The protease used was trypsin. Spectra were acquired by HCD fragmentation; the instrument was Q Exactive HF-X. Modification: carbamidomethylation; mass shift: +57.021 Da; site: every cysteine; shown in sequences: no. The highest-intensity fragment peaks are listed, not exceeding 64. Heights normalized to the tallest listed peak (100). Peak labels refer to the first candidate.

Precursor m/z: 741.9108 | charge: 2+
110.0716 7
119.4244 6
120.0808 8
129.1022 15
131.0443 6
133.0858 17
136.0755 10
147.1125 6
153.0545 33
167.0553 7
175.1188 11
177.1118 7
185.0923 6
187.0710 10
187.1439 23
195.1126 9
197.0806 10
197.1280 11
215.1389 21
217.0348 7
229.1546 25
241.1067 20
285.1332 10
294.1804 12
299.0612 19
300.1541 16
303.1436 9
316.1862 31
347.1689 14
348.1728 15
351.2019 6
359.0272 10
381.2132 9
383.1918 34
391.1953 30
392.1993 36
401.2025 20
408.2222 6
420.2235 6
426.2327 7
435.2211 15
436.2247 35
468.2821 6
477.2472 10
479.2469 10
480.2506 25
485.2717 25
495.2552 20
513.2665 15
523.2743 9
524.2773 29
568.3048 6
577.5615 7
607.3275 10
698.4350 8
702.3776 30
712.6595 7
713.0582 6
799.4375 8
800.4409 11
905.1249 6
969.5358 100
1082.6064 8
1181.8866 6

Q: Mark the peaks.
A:
147.1125	y1 +K
702.3776	y5
969.5358	y8 +PGL
485.2717	y8++
187.0710	b2 +GE
300.1541	b3 +I
401.2025	b4 +T
129.1022	y1-H2O
383.1918	b4-H2O

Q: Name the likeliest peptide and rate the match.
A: GEITLPGLPEK[+114.0429]SK - confident, 99%

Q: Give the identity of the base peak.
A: The ion y8 gives the peak at m/z 969.5358; it corresponds to the last 8 residues (PGLPEKSK), charge 1+.